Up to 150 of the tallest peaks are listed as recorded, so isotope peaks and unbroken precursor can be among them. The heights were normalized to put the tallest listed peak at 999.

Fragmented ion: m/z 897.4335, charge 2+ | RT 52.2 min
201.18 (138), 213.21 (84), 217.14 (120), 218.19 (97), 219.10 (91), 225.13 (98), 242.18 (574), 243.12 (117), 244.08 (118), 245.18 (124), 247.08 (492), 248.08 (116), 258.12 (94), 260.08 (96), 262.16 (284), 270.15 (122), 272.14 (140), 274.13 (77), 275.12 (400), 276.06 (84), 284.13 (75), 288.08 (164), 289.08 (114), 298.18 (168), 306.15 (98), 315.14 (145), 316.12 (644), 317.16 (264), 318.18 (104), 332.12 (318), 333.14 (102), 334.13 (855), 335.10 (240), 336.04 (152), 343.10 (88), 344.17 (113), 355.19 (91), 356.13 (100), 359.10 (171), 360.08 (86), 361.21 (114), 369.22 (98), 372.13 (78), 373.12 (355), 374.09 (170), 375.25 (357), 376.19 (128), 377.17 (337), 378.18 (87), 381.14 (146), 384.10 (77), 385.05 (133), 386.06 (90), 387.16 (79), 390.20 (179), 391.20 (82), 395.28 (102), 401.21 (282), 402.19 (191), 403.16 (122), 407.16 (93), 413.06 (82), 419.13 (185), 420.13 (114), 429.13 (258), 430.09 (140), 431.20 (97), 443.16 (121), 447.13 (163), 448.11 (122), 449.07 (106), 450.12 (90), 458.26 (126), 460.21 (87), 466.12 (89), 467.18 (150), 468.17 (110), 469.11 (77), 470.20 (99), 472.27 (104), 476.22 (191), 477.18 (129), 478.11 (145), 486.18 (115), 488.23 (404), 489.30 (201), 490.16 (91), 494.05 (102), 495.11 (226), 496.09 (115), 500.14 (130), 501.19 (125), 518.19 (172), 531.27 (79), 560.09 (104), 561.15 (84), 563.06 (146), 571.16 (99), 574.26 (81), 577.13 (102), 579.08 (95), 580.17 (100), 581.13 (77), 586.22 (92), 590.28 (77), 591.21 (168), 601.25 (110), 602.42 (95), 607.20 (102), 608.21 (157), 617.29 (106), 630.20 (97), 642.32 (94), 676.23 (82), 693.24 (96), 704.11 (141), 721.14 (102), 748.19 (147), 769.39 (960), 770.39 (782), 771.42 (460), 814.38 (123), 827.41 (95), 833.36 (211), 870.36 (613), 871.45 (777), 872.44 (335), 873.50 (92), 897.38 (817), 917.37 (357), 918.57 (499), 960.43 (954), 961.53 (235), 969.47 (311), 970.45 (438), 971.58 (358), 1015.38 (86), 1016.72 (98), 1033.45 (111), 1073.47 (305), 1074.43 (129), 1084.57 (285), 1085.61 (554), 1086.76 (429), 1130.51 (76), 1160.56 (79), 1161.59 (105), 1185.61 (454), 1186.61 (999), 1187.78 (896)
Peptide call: NC(+57.02)GYLLIPDMVQAGDK (99%)
Mods: carbamidomethylation on C2
Molecular formula: C77H124N20O25S2
Explained intensity: 23%
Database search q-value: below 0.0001
Protein: Purine catabolism regulatory protein (pucR, O32138)
Observed mass: 1792.852 Da
Order taken from the database: N1-C2, P8-D9, A13-G14, D15-K16
Annotated peaks: 1186.61 -> y11, 960.43 -> y9, 1187.78 -> y11 M+1, 247.08 -> a2, 275.12 -> b2, 332.12 -> b3, 1073.47 -> y10, 262.16 -> y2, 961.53 -> y9 M+1, 495.11 -> b4, 390.20 -> y4, 518.19 -> y5, 591.21 -> b5-17, 608.21 -> b5, 467.18 -> a4, 748.19 -> y7, 315.14 -> b3-17, 478.11 -> b4-17, 1074.43 -> y10 M+1, 617.29 -> y6, 721.14 -> b6, 693.24 -> a6, 258.12 -> b2-17, 1160.56 -> b10-17, 372.13 -> y4-18, 590.28 -> b5-18

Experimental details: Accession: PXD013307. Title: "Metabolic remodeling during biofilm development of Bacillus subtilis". The analysed material came from Bacillus subtilis subsp. subtilis NCIB 3610 = ATCC 6051 = DSM 10. Sample conditions: strain: NCIB 3610; material: pellicle biofilm cells; time: 32 h. The peptides come from proteins digested with trypsin. Peptides were fragmented with HCD. Fragment masses are of low resolution, good to about 0.5 m/z.